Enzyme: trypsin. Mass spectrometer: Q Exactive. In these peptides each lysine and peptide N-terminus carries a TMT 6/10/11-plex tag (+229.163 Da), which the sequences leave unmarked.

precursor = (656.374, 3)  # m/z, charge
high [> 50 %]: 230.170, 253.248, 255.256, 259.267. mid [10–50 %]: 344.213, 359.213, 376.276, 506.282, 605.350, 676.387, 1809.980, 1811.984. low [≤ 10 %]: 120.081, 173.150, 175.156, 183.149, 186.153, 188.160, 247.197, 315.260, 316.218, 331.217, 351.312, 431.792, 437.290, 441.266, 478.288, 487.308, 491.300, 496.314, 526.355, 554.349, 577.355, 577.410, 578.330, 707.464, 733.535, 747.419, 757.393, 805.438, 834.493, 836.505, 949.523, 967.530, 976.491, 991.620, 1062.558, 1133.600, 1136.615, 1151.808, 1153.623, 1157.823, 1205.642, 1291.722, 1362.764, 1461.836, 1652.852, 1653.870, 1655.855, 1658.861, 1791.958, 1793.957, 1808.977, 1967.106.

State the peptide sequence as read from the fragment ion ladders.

Precursor m/z = 656.374, charge = 3+, neutral mass = 1966.100 Da.

The y series is read from the C-terminus and starts from water plus a proton (19.018):
y1 376.276: +357.258 = K(+229.16)
y2 733.535: +357.259 = K(+229.16)
y4 991.620: +258.085 = possibly E + E
y? 1291.722: +300.102 = a gap that this step does not resolve
y? 1362.764: +71.042 = A
y? 1461.836: +99.072 = V
Whole peptide (MH+) minus the last y ion: 505.27 = possibly E + F, after taking off the terminal +229.16 (order not shown)

With a proton (1.007) as the starting point, the b ladder from the N-terminus reads:
b1 359.213: +358.206 = E with the terminal +229.16
b2 506.282: +147.069 = F
b3 605.350: +99.068 = V
b4 676.387: +71.037 = A
b5 747.419: +71.032 = A
b7 976.491: +229.072 = possibly D + N (order not shown)

Partial sequence: EFVAA[229.072 Da][258.085 Da]KK.

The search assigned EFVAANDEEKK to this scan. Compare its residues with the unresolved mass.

ND accounts for the 229.072 gap (calc. 229.070).
EE accounts for the 258.085 gap (calc. 258.085).
The peptide's calculated mass is 1966.098 Da.

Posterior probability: 99%
Interpreted peaks:
230.170: cleaved tag
376.276: y1
359.213: b1
506.282: b2
605.350: b3
676.387: b4
496.314: y4++
331.217: a1
1291.722: y7
1362.764: y8
976.491: b7
478.288: a2
1967.106: precursor
733.535: y2
577.355: a3
1461.836: y9
747.419: b5
120.081: immonium F
487.308: y4-H2O++
431.792: y3++
991.620: y4